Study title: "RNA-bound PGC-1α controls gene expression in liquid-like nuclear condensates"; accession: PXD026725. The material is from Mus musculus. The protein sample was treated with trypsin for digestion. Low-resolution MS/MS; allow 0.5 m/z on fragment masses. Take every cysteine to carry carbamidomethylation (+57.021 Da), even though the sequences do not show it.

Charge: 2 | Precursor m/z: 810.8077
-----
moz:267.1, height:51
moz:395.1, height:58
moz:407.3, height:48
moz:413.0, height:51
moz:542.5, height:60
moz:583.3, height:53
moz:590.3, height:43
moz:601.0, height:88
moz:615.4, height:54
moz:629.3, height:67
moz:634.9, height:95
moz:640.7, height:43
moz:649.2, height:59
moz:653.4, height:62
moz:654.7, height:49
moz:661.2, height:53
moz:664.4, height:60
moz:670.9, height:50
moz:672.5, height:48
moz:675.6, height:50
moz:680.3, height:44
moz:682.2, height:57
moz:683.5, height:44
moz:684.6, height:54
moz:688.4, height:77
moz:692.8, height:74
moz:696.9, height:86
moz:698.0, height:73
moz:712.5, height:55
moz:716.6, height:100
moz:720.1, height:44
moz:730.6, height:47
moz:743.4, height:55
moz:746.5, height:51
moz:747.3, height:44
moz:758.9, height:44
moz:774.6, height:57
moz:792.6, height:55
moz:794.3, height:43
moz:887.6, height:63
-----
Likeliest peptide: CDHESSPGTDEDKSG
Confidence: 90%
Elemental formula: C61H93N19O31S
Mass error: +0.2 ppm
Bonds covered: 3 of 14
From protein: Peptidyl-prolyl cis-trans isomerase G (Ppig, A2AR02)
Taxon: Mus musculus
Stretches of unproven order: C1-E4, P7-G15
Peak assignments: b6+ = 716.6, b5+ = 629.3, b4+ = 542.5